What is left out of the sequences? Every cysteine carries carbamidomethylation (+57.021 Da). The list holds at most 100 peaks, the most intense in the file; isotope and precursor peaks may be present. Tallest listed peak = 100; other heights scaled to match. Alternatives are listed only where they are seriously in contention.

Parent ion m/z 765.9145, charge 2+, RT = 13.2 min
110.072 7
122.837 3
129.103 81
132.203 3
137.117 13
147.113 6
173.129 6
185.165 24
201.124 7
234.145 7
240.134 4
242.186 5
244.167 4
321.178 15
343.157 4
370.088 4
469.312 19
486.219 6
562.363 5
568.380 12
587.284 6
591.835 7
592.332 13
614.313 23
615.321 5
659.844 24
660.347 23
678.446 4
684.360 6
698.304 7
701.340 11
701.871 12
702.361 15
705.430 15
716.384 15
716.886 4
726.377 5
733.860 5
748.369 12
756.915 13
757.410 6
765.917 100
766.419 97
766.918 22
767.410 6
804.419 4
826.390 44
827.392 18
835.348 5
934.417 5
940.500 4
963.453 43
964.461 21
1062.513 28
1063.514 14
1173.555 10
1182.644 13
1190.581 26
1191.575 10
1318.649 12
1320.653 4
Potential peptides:
#1 VLKQVHPDTGISSK, carrying a sodium ion in place of a proton (+21.982 Da) at an undetermined site: very likely
Interpreted peaks: 147.113 y_1, 234.145 y_2, 321.178 y_3, 592.332 y_6, 826.390 y_8, 963.453 y_9, 1062.513 y_10, 1190.581 y_11, 659.844 y_12(2+), 716.384 y_13(2+), 469.312 b_4, 568.380 b_5, 705.430 b_6, 129.103 y_1-H2O, 1173.555 y_11-NH3, 587.284 y_11-NH3(2+), 684.360 b_13-NH3(2+), 185.165 a_2, 756.915 prec-H2O(2+), 765.917 prec(2+), 173.129 internal-IS-CO, 201.124 internal-IS, 242.186 internal-LK, 110.072 imm. H, 660.347 y_12(2+) 13C, 716.886 y_13(2+) 13C, 757.410 prec-H2O(2+) 13C, 766.419 prec(2+) 13C, 766.918 prec(2+) 13C2, 827.392 y_8 13C, 964.461 y_9 13C, 1063.514 y_10 13C, 1191.575 y_11 13C

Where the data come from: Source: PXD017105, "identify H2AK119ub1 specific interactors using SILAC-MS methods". organism=Homo sapiens. SILAC-labelled 293T nuclear extract; pull-down with biotinylated H2A or H2AK119ub1 mononucleosomes on streptavidin beads; light and heavy eluates combined, in-gel digested; nano-LC-MS/MS on Easy nLC 1000 with Q Exactive. Sample details: strain: HEK293T; material: nuclear extract pull-down; extract: mononucleosome pull-down, in-gel digest; bait: H2AK119ub1 mononucleosome and unmodified H2A mononucleosome mixed. The peptides result from digestion with trypsin. The measurements used Q Exactive as the mass spectrometer and HCD for fragmentation.